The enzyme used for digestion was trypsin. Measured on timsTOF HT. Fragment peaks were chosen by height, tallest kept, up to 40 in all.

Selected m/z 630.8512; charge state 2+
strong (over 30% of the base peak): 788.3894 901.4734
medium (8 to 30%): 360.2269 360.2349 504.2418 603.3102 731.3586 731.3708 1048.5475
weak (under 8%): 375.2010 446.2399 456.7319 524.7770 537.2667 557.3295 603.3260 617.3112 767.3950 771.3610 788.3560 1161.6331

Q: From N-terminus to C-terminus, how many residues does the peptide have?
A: Residue count: 11.

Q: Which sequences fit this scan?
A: VLFLGQVEEAR (very high, 99%)

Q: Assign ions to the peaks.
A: b3 at 360.2269, y3 at 375.2010, internal FLGQ at 446.2399, y4 at 504.2418, y9^2+ at 524.7770, y5 at 603.3102, y6 at 731.3708, y7-NH3 at 771.3610, y7 at 788.3894, y8 at 901.4734, y9 at 1048.5475, y10 at 1161.6331

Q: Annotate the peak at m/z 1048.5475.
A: m/z 1048.5475 is identified as y9, representing the last 9 residues (FLGQVEEAR), charge 1+.

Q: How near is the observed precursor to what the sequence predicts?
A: The m/z should be 630.8510 in theory, so the error is +0.4 ppm.

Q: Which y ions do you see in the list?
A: y3, y4, y5, y6, y7, y8, y9 and y10.

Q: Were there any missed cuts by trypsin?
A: Missed cleavages: none.